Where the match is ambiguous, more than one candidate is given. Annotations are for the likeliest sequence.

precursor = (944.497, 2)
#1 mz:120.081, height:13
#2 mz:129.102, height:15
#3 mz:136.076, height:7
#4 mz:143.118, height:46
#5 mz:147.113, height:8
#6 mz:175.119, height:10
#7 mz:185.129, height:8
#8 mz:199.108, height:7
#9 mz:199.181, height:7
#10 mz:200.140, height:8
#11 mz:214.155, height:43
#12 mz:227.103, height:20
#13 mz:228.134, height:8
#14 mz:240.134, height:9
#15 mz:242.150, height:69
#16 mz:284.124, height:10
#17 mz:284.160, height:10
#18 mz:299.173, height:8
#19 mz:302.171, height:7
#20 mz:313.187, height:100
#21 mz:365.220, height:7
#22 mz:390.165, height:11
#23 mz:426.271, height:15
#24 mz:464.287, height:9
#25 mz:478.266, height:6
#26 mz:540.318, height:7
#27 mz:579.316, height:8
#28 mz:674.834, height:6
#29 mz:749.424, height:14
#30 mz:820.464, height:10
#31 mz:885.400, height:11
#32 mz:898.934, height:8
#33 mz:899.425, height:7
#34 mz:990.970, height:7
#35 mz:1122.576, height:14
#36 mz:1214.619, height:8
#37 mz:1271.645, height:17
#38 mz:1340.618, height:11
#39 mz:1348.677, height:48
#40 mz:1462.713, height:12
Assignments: 147.113 [y(1) +K]; 365.220 [y(3) +FA]; 464.287 [y(4) +V]; 579.316 [y(5) +D]; 749.424 [y(7) +GL]; 820.464 [y(8) +A]; 1122.576 [y(11) +SNT]; 1348.677 [y(13) +PE]; 674.834 [y(13)²⁺]; 1462.713 [y(14) +N]; 242.150 [b(2) +[Carbamidomethyl]-LA]; 313.187 [b(3) +A]; 426.271 [b(4) +L]; 540.318 [b(5) +N]; 129.102 [y(1)-H2O]; 200.140 [y(2)-H2O]; 143.118 [a(1)]; 214.155 [a(2)]; 185.129 [internal-AL]; 199.108 [internal-PE-CO]; 227.103 [internal-PE]; 228.134 [internal-LN]; 299.173 [internal-ALN]; 120.081 [Imm-F]
Ranking:
* [Carbamidomethyl]-LAALNPESNTAGLDVFAK: 70%
* anything else: 30%
Measured neutral mass: 1886.979 Da

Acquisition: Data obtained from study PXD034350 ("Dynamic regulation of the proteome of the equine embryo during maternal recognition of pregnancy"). Derived from Equus caballus. Recorded for this sample: material: embryo (conceptus). Digestion: trypsin. Instrument: Q Exactive HF (fragmentation by HCD).